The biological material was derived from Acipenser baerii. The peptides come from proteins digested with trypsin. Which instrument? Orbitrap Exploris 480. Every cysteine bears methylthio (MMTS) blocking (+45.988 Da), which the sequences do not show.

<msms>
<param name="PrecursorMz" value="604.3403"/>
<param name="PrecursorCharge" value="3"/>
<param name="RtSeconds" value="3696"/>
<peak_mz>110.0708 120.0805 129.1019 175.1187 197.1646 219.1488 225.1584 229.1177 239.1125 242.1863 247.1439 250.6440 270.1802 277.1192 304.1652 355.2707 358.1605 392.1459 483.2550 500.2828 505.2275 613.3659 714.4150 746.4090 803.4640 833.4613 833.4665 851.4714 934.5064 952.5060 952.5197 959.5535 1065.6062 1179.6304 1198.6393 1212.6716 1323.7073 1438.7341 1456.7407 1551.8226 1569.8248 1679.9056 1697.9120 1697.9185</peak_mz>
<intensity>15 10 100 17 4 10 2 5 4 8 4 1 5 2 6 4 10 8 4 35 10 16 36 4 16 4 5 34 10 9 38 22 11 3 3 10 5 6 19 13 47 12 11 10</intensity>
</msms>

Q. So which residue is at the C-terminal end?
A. Arginine, written R.

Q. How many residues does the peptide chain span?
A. Residue count: 15.

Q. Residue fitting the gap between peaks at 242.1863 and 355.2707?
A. For a gap of 113.0844, the match is leucine or isoleucine (L/I), with residue mass 113.0841.

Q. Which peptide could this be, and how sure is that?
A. IKLDEFITHTLPLDR
Est. probability: 0.99

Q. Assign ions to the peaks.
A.
mz,ion
110.0708,H immonium
120.0805,F immonium
175.1187,y1
225.1584,b2-NH3
229.1177,LD internal
239.1125,TH internal
242.1863,b2
250.6440,y4^2
277.1192,EF internal
355.2707,b3
358.1605,LDE internal
392.1459,DEF internal
483.2550,y4-NH3
500.2828,y4
505.2275,LDEF internal
613.3659,y5
714.4150,y6
746.4090,b6
833.4613,y7-H2O
851.4714,y7
934.5064,y8-H2O
952.5197,y8
1065.6062,y9
1198.6393,b10
1212.6716,y10
1323.7073,y11-H2O
1438.7341,y12-H2O
1456.7407,y12
1551.8226,y13-H2O
1569.8248,y13
1679.9056,y14-H2O
1697.9185,y14

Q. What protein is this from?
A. Alcohol dehydrogenase class-3 (EOD39_21395, A0A444USW1, Acipenser ruthenus), residues 101 to 115; it is shared, with other genes numbering 2.

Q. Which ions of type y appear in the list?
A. y1, y4, y5, y6, y7, y8, y9, y10, y12, y13 and y14.

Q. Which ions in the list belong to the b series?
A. b2, b3, b6 and b10.